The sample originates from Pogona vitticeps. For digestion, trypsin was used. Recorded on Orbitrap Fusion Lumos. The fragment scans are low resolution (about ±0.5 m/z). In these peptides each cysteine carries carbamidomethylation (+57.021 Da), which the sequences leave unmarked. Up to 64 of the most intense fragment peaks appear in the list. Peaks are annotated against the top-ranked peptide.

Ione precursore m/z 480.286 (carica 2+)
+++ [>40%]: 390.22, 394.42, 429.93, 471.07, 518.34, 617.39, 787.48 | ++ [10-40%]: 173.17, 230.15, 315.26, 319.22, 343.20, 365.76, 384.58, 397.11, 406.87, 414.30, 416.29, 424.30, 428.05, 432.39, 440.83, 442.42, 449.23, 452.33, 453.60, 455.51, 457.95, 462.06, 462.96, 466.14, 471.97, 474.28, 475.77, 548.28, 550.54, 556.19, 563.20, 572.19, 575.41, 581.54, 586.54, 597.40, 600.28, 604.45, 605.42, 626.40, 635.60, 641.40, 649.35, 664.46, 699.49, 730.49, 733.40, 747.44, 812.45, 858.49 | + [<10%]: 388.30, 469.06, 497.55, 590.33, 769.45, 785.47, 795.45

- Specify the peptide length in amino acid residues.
  The peptide is 10 residues long.

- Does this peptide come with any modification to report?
  Modifications to report: none.

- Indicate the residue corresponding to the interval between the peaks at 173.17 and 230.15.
  Gap: 56.98 | Match: glycine (G) | Residue mass: 57.02

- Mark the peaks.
  319.22  y3+ +SGR
390.22  y4+ +A
518.34  y5+ +K
617.39  y6+ +V
730.49  y7+ +L
365.76  y7++
787.48  y8+ +G
394.42  y8++
858.49  y9+ +A
429.93  y9++
173.17  b2+ +TA
230.15  b3+ +G
343.20  b4+ +L
641.40  b7+ +VKA
785.47  b9+ +SG
424.30  b5-H2O+
315.26  a4+
471.07  prec-H2O++

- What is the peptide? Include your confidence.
  TAGLVKASGR, 99%

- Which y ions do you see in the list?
  y3, y4, y5, y6, y7, y8 and y9.

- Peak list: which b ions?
  b2, b3, b4, b7 and b9.